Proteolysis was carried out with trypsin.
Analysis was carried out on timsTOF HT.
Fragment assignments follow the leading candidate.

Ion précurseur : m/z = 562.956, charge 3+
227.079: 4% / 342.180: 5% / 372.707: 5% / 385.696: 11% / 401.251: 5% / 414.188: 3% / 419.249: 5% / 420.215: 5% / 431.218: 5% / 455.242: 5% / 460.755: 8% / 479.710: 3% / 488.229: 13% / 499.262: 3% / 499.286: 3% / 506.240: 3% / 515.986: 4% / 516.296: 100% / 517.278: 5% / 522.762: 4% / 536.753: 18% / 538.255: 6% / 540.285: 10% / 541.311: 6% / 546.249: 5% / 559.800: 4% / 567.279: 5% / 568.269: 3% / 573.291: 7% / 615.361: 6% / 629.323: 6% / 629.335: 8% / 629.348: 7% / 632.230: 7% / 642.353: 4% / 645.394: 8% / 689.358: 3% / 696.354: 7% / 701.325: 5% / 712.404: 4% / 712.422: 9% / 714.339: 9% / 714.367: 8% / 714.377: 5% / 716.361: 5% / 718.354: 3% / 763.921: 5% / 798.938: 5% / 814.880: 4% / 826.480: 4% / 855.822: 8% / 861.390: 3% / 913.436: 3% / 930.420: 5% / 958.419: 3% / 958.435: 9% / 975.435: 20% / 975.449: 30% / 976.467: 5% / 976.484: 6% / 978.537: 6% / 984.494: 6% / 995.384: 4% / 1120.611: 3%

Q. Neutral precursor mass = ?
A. 1685.846 Da, calculated as (m/z − 1.00728) × 3.

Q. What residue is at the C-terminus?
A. R (arginine).

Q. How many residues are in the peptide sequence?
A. 14 residues long.

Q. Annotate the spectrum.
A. y(3) +LMR 419.249; y(4) +P 516.296; y(5) +V 615.361; y(6) +P 712.422; y(9) +FFN 1120.611; y(10)(2+) +H 629.335; y(12)(2+) +GI 714.377; y(13)(2+) +V 763.921; b(5) 567.279; b(6) +F 714.339; b(8) +FN 975.449; b(8)(2+) 488.229; b(9)(2+) +P 536.753; y(4)-NH3 499.262; b(8)-NH3 958.419; b(8)-NH3(2+) 479.710; internal GIHF 455.242; internal FFNP 506.240; internal HFFN 546.249

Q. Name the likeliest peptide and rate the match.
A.
#1 C[+57.0215]VGIHFFNPVPLMR, probability 99%

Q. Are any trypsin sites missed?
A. Missed cleavages: none.